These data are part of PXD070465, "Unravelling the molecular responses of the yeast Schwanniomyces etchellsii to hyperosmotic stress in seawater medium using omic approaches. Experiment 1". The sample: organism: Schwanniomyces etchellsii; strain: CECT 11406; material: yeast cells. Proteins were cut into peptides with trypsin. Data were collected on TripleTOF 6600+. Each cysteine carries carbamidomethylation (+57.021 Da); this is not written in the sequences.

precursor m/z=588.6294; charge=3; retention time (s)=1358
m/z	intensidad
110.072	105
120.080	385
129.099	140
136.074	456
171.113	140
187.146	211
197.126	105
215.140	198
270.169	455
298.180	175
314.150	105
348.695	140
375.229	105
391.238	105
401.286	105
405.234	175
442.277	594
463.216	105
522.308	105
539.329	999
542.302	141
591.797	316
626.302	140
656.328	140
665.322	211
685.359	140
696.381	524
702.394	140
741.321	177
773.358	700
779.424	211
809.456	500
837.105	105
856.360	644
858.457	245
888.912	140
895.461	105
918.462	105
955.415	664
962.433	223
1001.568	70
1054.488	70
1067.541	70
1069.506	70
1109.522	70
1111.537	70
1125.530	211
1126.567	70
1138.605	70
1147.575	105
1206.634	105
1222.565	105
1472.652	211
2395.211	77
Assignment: GRSQLPGIVDDYMQGK
Match probability: 0.90
Mods: none; Chemical formula: C75H122N22O25S; Calculated monoisotopic mass: 1762.8672 Da; Error: -0.5 ppm; Measured neutral mass: 1762.866 Da
What each peak is: 955.415 = y8, 856.360 = y7, 696.381 = b7, 809.456 = b8, 136.074 = immonium Y, 1125.530 = y10, 741.321 = y6, 405.234 = b8 2+, 542.302 = b5, 348.695 = b7 2+, 626.302 = y5, 1222.565 = y11, 1138.605 = b11